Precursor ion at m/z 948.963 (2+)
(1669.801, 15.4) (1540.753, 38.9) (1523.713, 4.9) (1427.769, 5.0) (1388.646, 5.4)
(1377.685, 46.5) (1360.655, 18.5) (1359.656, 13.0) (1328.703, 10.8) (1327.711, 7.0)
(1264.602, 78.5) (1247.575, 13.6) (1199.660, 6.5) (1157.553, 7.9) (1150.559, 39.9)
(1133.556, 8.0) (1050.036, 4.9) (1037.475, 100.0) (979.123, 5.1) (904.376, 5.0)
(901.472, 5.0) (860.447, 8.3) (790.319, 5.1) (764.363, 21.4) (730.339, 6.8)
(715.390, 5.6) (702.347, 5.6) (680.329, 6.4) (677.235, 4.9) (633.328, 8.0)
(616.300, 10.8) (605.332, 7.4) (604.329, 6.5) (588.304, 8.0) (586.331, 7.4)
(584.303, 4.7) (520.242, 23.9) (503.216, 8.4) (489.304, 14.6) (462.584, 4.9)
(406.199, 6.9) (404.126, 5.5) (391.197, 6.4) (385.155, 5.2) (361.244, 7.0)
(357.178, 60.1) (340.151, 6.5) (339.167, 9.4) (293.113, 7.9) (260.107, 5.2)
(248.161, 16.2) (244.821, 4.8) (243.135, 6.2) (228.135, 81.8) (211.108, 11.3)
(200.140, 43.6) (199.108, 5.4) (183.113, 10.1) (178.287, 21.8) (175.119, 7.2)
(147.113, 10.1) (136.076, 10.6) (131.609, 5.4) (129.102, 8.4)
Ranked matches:
1. NLEYLNLSWC[Carbamidomethyl]DQITK 99%
Mods: carbamidomethylation on C10
Intensity explained: 80%
Bond coverage: 12 of 14
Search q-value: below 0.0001
Source protein: F-box/LRR-repeat protein 2 (FBXL2, Q9UKC9)
Precursor neutral mass: 1895.911 Da
Order not fixed by the main ion series: N1-L2, S8-W9
Fragment assignments: y1-H2O = 129.102 | immonium Y = 136.076 | y1 = 147.113 | a2 = 200.140 | b2-NH3 = 211.108 | b2 = 228.135 | int. LE = 243.135 | y2 = 248.161 | int. EY = 293.113 | b3-H2O = 339.167 | b3-NH3 = 340.151 | b3 = 357.178 | y3 = 361.244 | int. YLN = 391.197 | int. C[Carbamidomethyl]DQ = 404.126 | int. LEY = 406.199 | y4 = 489.304 | b4-NH3 = 503.216 | b4 = 520.242 | y5 = 604.329 | a5 = 605.332 | b5-NH3 = 616.300 | b5 = 633.328 | b6-NH3 = 730.339 | y6 = 764.363 | b7 = 860.447 | y8 = 1037.475 | b9 = 1133.556 | y9 = 1150.559 | y10-NH3 = 1247.575 | y10 = 1264.602 | y11-NH3 = 1360.655 | y11 = 1377.685 | y12-NH3 = 1523.713 | y12 = 1540.753 | y13 = 1669.801

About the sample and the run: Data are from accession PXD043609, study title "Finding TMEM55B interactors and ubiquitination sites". Sample: Homo sapiens. Recorded for this sample: strain: U2OS; material: cells; genotype: overexpression of TMEM55B-GFP; extract: GFP immunoprecipitation, gel bands. The digest was prepared with trypsin. The mass spectrometer used was Orbitrap Fusion Lumos, with HCD as the fragmentation method.